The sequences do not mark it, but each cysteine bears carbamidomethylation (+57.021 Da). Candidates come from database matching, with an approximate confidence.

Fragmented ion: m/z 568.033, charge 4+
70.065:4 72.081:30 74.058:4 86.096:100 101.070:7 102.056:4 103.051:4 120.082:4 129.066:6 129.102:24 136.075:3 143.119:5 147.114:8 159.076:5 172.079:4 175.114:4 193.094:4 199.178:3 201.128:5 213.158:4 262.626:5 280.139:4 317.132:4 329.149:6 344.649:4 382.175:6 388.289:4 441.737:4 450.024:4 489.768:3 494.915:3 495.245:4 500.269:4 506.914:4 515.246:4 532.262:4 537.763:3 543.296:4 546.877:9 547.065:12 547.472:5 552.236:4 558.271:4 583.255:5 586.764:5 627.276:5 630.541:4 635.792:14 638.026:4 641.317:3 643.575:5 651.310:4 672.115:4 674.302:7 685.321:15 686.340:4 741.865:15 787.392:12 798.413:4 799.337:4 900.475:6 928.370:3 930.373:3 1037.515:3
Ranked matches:
1. KGGDQTSLLVVDKETDNMYR: 0.90
Modifications: none; Formula: C95H157N27O35S; Calculated mass: 2268.1056 Da; Share of listed intensity explained: 55%; Cleavages seen: 7 of 19; Neutral mass: 2268.103 Da; Order not shown by the fragments: K1-S7, V11-K13, T15-D16, N17-R20
Marked peaks: y4+ at 583.255 | y6+ at 799.337 | y7+ at 928.370 | y10++ at 635.792 | y11++ at 685.321 | y12++ at 741.865 | y12+++ at 494.915 | y13++ at 798.413 | b7+ at 674.302 | b8+ at 787.392 | b9+ at 900.475 | b10++ at 500.269 | y10-NH3++ at 627.276 | b7-NH3++ at 329.149 | b9-H2O++ at 441.737 | LV internal at 213.158 | V immonium at 72.081 | T immonium at 74.058 | L/I immonium at 86.096 | Q immonium at 101.070 | Y immonium at 136.075 | y12+++ isotope at 495.245

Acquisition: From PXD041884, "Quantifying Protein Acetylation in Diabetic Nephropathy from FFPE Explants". The sample was prepared from Homo sapiens. Conditions of this sample: material: kidney explant tissue (formalin-fixed paraffin-embedded); clinical group: non-diabetic control. The digestion used trypsin. Spectra from 6550 iFunnel Q-TOF LC/MS, fragmentation method CID.